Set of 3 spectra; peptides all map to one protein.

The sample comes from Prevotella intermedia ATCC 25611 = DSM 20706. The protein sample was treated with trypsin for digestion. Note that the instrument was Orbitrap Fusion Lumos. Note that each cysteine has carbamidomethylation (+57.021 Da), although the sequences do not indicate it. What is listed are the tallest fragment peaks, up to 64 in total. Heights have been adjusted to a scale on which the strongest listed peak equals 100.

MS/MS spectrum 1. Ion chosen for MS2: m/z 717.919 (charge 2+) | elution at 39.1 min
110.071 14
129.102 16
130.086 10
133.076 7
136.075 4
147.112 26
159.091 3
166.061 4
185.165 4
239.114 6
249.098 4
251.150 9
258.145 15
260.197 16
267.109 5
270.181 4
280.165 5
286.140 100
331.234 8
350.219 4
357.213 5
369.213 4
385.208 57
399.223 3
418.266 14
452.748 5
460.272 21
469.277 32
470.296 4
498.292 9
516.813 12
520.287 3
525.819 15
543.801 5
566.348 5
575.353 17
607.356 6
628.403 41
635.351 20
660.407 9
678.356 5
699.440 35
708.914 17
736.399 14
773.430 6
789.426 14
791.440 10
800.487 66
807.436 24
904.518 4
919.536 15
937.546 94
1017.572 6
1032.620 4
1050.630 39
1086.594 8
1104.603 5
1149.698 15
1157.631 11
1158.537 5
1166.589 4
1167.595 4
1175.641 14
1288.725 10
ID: DGIVIHTAPISALK, probability 99%
Matched peaks:
mz,ion
110.07,immonium H
129.10,y(1)-18
130.09,y(1)-17
147.11,y(1)
239.11,internal-HT
251.15,internal-IH
258.15,a(3)
260.20,y(2)
270.18,internal-GIV
286.14,b(3)
331.23,y(3)
350.22,internal-VIH
357.21,a(4)
369.21,internal-APIS
385.21,b(4)
418.27,y(4)
452.75,b(9)^2
460.27,y(9)-18^2
469.28,y(9)^2
470.30,a(5)
498.29,b(5)
516.81,y(10)-18^2
525.82,y(10)^2
543.80,b(11)-18^2
566.35,y(11)-18^2
575.35,y(11)^2
607.36,a(6)
628.40,y(6)
635.35,b(6)
660.41,y(13)^2
699.44,y(7)
708.91,parent-18^2
736.40,b(7)
789.43,b(8)-18
800.49,y(8)
807.44,b(8)
919.54,y(9)-18
937.55,y(9)
1017.57,b(10)
1032.62,y(10)-18
1050.63,y(10)
1086.59,b(11)-18
1104.60,b(11)
1149.70,y(11)
1157.63,b(12)-18
1175.64,b(12)
1288.73,b(13)

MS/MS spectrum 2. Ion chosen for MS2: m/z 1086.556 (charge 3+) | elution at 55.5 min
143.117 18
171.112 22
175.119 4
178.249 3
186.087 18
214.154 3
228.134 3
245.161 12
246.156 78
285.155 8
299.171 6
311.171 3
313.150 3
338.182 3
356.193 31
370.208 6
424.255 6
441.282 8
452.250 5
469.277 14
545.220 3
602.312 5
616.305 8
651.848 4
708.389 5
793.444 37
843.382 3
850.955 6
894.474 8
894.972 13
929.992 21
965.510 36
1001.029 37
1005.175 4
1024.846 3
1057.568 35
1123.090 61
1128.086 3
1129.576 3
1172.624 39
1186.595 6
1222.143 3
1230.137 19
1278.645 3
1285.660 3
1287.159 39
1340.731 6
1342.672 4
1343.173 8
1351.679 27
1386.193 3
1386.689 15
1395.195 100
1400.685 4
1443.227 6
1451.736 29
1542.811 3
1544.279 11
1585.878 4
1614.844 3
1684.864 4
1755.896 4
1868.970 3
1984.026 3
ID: AVGQISENDVMLAAASDAVIVGFQVRPSADAR, probability 99%
Matched peaks:
mz,ion
143.12,a(2)
171.11,b(2)
175.12,y(1)
186.09,internal-GQ
228.13,b(3)
246.16,y(2)
285.16,internal-VGQ
299.17,internal-GQI
338.18,b(4)-18
356.19,b(4)
441.28,a(5)
452.25,b(5)-17
469.28,b(5)
602.31,y(11)^2
616.31,y(6)
651.85,y(12)^2
708.39,y(13)^2
793.44,y(15)^2
850.96,y(16)^2
894.47,y(17)^2
894.97,y(17)^2 iso1
929.99,y(18)^2
965.51,y(19)^2
1001.03,y(20)^2
1057.57,y(21)^2
1123.09,y(22)^2
1129.58,y(10)-17
1172.62,y(23)^2
1186.60,y(11)-17
1230.14,y(24)^2
1278.65,y(25)-17^2
1285.66,y(12)-17
1287.16,y(25)^2
1342.67,y(26)-18^2
1343.17,y(26)-17^2
1351.68,y(26)^2
1386.19,y(27)-18^2
1386.69,y(27)-17^2
1395.20,y(27)^2
1443.23,y(28)-17^2
1451.74,y(28)^2
1544.28,y(30)^2
1585.88,y(15)
1984.03,y(20)-17

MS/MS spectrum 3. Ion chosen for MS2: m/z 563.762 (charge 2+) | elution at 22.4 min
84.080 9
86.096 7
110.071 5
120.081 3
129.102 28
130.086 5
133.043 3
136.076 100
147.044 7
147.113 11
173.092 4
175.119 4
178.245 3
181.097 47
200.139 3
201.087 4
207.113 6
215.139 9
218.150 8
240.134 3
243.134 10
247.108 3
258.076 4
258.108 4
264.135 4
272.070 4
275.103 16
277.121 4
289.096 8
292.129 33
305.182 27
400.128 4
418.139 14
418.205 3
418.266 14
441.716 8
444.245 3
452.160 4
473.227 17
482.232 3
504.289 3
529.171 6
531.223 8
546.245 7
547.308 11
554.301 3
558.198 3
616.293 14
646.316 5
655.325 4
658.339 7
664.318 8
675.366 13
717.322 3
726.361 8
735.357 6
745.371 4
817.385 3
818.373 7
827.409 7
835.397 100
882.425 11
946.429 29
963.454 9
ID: YQCQEISAK, probability 99%
Matched peaks:
mz,ion
84.08,immonium K-17
86.10,immonium L/I
129.10,y(1)-18
130.09,y(1)-17
133.04,immonium C(cam)
136.08,immonium Y
147.11,y(1)
200.14,y(2)-18
215.14,internal-EI-28
218.15,y(2)
243.13,internal-EI
258.11,internal-QE
264.14,a(2)
275.10,b(2)-17
289.10,internal-QC
292.13,b(2)
305.18,y(3)
400.13,internal-CQE-18
418.14,internal-CQE
418.21,y(7)^2
418.27,y(4)
452.16,b(3)
473.23,y(8)-18^2
482.23,y(8)^2
531.22,internal-CQEI
547.31,y(5)
658.34,y(6)-17
675.37,y(6)
817.39,y(7)-18
818.37,y(7)-17
835.40,y(7)
946.43,y(8)-17
963.45,y(8)

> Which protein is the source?
Translation initiation factor IF-2 (infB, A0A2D3LIT6).

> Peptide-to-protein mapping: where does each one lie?
YQCQEISAK (602-610), AVGQISENDVMLAAASDAVIVGFQVRPSADAR (798-829), DGIVIHTAPISALK (907-920).

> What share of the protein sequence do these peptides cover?
covered=55; length=963 residues; coverage=6%